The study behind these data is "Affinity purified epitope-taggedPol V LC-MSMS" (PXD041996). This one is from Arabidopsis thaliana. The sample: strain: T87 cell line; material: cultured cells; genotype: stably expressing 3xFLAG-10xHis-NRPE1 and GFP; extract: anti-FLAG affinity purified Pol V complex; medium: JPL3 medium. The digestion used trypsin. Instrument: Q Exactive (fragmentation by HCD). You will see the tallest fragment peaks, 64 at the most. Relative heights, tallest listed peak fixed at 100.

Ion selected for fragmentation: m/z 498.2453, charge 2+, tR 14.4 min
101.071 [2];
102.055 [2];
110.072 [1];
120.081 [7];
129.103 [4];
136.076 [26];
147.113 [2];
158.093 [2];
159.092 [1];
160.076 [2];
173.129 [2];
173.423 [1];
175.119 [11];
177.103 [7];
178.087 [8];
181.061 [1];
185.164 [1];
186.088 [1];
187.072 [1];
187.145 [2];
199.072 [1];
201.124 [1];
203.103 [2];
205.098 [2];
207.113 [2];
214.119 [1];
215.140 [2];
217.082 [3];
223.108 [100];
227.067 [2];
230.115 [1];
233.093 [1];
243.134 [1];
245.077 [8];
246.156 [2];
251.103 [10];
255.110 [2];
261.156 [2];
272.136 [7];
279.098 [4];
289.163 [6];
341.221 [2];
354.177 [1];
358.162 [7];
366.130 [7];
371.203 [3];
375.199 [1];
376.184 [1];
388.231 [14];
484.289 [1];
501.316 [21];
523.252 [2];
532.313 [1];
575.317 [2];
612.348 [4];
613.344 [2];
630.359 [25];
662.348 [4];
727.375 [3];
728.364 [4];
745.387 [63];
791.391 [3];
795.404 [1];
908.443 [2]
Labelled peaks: 102.055 imm(E), 120.081 imm(F), 158.093 y1-17, 175.119 y1, 177.103 a2, 205.098 b2, 246.156 y2, 375.199 y3, 575.317 y5, 662.348 y6, 791.391 y7
ID: GFESSIEAR (0.90)
PTMs: none | Molecular formula: C42H66N12O16 | Monoisotopic mass: 994.4720 Da | Precursor mass error: +4.1 ppm | Matched intensity: 10% | Backbone bonds with an ion: 6 of 8 | Observed mass: 994.476 Da